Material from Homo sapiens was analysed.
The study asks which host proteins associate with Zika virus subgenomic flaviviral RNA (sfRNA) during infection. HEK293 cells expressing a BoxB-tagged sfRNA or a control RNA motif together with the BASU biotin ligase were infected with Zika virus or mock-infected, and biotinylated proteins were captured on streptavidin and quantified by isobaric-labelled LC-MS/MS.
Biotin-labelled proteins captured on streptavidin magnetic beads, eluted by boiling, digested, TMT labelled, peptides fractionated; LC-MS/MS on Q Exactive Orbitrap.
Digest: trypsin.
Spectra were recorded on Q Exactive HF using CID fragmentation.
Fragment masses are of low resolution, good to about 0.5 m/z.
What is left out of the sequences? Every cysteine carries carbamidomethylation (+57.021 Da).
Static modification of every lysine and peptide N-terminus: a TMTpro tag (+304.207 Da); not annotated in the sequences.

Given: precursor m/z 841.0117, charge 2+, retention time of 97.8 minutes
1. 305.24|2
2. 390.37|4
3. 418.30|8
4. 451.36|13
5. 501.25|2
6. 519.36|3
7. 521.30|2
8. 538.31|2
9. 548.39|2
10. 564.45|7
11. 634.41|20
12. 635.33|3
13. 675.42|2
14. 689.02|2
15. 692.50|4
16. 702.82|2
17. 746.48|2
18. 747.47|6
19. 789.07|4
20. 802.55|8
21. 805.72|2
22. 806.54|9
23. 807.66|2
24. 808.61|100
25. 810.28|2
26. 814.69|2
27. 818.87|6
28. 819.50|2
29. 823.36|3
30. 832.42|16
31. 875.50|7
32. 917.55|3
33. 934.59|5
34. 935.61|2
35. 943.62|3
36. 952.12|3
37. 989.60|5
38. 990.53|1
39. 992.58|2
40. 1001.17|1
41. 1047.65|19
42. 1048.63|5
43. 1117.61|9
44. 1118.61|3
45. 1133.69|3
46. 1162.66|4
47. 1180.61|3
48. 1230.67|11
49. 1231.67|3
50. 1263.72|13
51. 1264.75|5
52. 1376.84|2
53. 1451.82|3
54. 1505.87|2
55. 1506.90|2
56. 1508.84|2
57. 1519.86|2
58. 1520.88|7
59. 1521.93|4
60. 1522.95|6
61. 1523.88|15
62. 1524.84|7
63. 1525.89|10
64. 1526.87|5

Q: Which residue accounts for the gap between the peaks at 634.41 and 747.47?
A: The residue mass of leucine or isoleucine (L/I) is 113.08, which matches the gap of 113.06.

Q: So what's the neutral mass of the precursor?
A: The m/z less the proton mass (1.00728), all multiplied by 2, is 1680.009 Da.

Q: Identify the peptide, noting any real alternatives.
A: ITDLQNQLK (99%)

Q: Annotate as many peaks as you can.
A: 451.36 y1, 564.45 y2, 692.50 y3, 806.54 y4, 934.59 y5, 1047.65 y6, 1162.66 y7, 1263.72 y8, 418.30 b1, 519.36 b2, 634.41 b3, 747.47 b4, 875.50 b5, 989.60 b6, 1117.61 b7, 1230.67 b8, 917.55 y5-NH3, 501.25 b2-H2O, 390.37 a1, 635.33 b3 isotope, 807.66 y4 isotope, 935.61 y5 isotope, 990.53 b6 isotope, 1048.63 y6 isotope, 1118.61 b7 isotope, 1231.67 b8 isotope, 1264.75 y8 isotope